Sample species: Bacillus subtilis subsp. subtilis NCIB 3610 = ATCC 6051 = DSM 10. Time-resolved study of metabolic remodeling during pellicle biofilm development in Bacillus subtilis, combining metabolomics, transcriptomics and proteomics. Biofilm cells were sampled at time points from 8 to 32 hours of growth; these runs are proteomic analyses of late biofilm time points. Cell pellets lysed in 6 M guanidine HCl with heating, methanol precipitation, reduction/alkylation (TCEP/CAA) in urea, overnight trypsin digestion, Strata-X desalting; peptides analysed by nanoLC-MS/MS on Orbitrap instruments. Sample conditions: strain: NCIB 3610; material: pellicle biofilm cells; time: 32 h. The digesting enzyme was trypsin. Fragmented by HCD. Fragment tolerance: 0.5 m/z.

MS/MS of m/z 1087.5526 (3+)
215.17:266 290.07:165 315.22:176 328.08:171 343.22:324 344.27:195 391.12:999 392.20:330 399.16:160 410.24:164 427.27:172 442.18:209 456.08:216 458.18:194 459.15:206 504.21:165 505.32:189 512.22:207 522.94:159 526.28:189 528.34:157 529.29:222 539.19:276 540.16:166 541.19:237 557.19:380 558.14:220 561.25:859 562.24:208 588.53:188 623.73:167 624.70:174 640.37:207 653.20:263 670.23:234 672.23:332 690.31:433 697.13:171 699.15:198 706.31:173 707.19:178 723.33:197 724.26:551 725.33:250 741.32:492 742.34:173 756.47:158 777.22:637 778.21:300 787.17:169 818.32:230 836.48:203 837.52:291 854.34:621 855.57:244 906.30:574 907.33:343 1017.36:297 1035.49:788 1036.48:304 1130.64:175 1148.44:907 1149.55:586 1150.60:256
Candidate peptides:
- TLENVLAIYNNPVMVVGDAVIEESEGITDR (99%)
Theoretical neutral mass: 3259.6282 Da; Share of listed intensity explained: 61%; Bond coverage: 15 of 29; From protein: Uncharacterized protein YxbC (yxbC, P46327); Measured neutral mass: 3259.636 Da
Annotated peaks: y2 (290.07), y3 (391.12), y4 (504.21), y5 (561.25), y6 (690.31), y7 (777.22), y8 (906.30), y9 (1035.49), y10 (1148.44), b2 (215.17), b4 (458.18), b5 (557.19), b6 (670.23), b7 (741.32), b8 (854.34), b5-H2O (539.19), b7-H2O (723.33), b7-NH3 (724.26), y9-H2O or b9 (1017.36), y3 isotope (392.20), y5 isotope (562.24), b7-NH3 isotope (725.33), b7 isotope (742.34), y7 isotope (778.21), y8 isotope (907.33), y9 isotope (1036.48), y10 isotope (1149.55)